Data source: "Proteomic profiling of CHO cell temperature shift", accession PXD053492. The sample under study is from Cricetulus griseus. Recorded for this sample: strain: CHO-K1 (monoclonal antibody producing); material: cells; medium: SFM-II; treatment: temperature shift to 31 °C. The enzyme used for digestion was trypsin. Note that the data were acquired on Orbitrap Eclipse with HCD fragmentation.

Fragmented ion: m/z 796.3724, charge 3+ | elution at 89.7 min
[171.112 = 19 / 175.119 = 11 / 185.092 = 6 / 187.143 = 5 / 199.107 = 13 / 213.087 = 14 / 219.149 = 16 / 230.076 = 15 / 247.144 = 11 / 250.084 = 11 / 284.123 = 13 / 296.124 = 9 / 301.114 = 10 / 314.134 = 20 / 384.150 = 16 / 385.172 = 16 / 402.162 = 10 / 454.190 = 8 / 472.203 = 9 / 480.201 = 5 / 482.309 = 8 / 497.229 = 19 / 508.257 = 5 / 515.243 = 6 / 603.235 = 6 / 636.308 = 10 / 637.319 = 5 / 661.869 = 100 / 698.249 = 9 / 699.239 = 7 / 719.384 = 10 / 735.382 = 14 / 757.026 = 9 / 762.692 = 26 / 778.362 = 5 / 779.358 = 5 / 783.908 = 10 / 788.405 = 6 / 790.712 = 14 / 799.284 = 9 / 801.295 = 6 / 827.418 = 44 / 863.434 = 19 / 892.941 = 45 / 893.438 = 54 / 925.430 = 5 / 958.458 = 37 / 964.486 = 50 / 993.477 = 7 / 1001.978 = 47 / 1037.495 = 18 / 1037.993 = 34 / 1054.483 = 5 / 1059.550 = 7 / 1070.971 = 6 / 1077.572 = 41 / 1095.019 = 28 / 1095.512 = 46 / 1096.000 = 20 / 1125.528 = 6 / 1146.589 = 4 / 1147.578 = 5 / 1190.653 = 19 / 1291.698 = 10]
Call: TPDASMMSEDPISNLC[Carbamidomethyl]RPPLR (99%)
Mods: carbamidomethylation on C16; Calculated mass: 2386.1079 Da; Mass error: -5.3 ppm; Matched intensity: 60%; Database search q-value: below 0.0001; Neutral mass: 2386.095 Da; Order taken from the database: P11-R17, P18-L20
Marked peaks:
[171.112 = 19 "a2" / 175.119 = 11 "y1" / 185.092 = 6 "internal-PD-28" / 187.143 = 5 "?" / 199.107 = 13 "b2" / 213.087 = 14 "internal-PD" / 219.149 = 16 "?" / 230.076 = 15 "?" / 247.144 = 11 "?" / 250.084 = 11 "?" / 284.123 = 13 "internal-PDA" / 296.124 = 9 "b3-18" / 301.114 = 10 "?" / 314.134 = 20 "b3" / 384.150 = 16 "?" / 385.172 = 16 "b4" / 402.162 = 10 "?" / 454.190 = 8 "b5-18" / 472.203 = 9 "b5" / 480.201 = 5 "?" / 482.309 = 8 "y4" / 497.229 = 19 "?" / 508.257 = 5 "?" / 515.243 = 6 "?" / 603.235 = 6 "?" / 636.308 = 10 "?" / 637.319 = 5 "?" / 661.869 = 100 "y11^2" / 698.249 = 9 "?" / 699.239 = 7 "?" / 719.384 = 10 "y12^2" / 735.382 = 14 "?" / 757.026 = 9 "?" / 762.692 = 26 "y20^3" / 778.362 = 5 "?" / 779.358 = 5 "?" / 783.908 = 10 "y13^2" / 788.405 = 6 "?" / 790.712 = 14 "?" / 799.284 = 9 "?" / 801.295 = 6 "?" / 827.418 = 44 "y14^2" / 863.434 = 19 "?" / 892.941 = 45 "y15^2" / 893.438 = 54 "y15^2+i" / 925.430 = 5 "?" / 958.458 = 37 "y16^2" / 964.486 = 50 "?" / 993.477 = 7 "?" / 1001.978 = 47 "y17^2" / 1037.495 = 18 "y18^2" / 1037.993 = 34 "y18^2+i" / 1054.483 = 5 "?" / 1059.550 = 7 "?" / 1070.971 = 6 "?" / 1077.572 = 41 "?" / 1095.019 = 28 "y19^2" / 1095.512 = 46 "y19^2+i" / 1096.000 = 20 "?" / 1125.528 = 6 "?" / 1146.589 = 4 "?" / 1147.578 = 5 "?" / 1190.653 = 19 "?" / 1291.698 = 10 "?"]
Likely interfering peptide: DNATLLTQVQTTMR, charge 2, m/z 796.41; its peaks: b2 230.076, b3 301.114, b4 402.162, y4 508.257, b5 515.243, y5 636.308, y6 735.382, y7 863.434, y8 964.486, y9 1077.572, y10 1190.653, y11 1291.698